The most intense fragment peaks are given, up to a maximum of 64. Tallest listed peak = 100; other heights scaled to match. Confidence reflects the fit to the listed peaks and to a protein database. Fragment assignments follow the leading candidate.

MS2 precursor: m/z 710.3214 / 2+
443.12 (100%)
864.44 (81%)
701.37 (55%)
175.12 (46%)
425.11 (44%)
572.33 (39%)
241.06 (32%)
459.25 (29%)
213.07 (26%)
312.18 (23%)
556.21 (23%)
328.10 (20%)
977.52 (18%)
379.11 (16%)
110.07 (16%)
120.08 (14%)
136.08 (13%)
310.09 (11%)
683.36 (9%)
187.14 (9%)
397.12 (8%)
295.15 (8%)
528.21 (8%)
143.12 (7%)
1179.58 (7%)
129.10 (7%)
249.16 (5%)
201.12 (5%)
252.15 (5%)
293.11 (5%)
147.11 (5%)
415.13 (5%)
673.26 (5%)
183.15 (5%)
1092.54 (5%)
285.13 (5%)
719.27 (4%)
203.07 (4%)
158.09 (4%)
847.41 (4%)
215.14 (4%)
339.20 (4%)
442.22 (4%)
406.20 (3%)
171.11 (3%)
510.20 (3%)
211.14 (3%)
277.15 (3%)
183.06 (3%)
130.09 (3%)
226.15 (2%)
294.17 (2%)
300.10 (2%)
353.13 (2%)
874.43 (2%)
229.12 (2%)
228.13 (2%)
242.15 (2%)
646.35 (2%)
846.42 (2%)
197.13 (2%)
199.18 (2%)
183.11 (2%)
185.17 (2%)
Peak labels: 175.12 -> y1, 312.18 -> y2, 459.25 -> y3, 572.33 -> y4, 701.37 -> y5, 864.44 -> y6, 977.52 -> y7, 1092.54 -> y8, 1179.58 -> y9, 241.06 -> b2, 328.10 -> b3, 443.12 -> b4, 556.21 -> b5, 719.27 -> b6, 158.09 -> y1-17, 294.17 -> y2-18, 295.15 -> y2-17, 442.22 -> y3-17, 683.36 -> y5-18, 846.42 -> y6-18, 847.41 -> y6-17, 310.09 -> b3-18, 425.11 -> b4-18, 213.07 -> a2, 300.10 -> a3, 415.13 -> a4, 528.21 -> a5, 201.12 -> internal DL-28, 203.07 -> internal SD, 229.12 -> internal DL, 249.16 -> internal LY-28, 277.15 -> internal LY, 285.13 -> internal FH, 293.11 -> internal YE, 406.20 -> internal LYE, 110.07 -> immonium H, 120.08 -> immonium F, 136.08 -> immonium Y
Assignment: C(pyrocam)PSDLYELFHR (medium)

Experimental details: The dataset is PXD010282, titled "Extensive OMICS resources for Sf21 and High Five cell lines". Species listed for the study: Spodoptera frugiperda and Trichoplusia ni. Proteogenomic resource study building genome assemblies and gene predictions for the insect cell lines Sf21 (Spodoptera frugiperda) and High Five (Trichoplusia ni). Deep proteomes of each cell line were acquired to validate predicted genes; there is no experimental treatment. Sample details: strain: Sf21; material: cells; extract: tryptic peptides, high pH reversed-phase prefractionated; method: MaxQuant Andromeda peak list, HCD FTMS. Peptides were produced with trypsin as the protease. Fragment peaks have been charge-reduced to 1+ wherever their charge could be determined.